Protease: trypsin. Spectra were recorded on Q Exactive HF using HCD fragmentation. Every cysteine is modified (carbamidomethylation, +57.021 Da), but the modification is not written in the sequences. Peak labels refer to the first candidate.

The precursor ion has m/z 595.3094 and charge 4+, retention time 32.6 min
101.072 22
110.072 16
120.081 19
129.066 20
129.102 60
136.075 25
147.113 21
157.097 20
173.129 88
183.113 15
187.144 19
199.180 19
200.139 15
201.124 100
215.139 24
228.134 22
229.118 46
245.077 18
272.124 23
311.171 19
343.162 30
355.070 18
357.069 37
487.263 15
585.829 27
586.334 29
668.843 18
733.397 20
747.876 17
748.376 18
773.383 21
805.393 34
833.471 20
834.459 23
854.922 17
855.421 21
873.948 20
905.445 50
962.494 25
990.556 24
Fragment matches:
a2: 101.072
H immonium: 110.072
b2: 129.066
y1-H2O: 129.102
y1: 147.113
a3: 200.139
b3: 228.134
int GVD: 272.124
b4: 343.162
y12^2: 668.843
y14^2: 747.876
y14^2 13C: 748.376
y15^2: 805.393
y16^2: 854.922
y16^2 13C: 855.421
y17^2: 905.445
Putative peptide: AGVDIITVDSAHGHSQGVINM(ox)IK (90%)
Mods: oxidation on M21
Elemental formula: C101H168N30O34S
Precursor mass error: +1.0 ppm
Share of listed intensity explained: 37%
Bonds covered: 9 of 22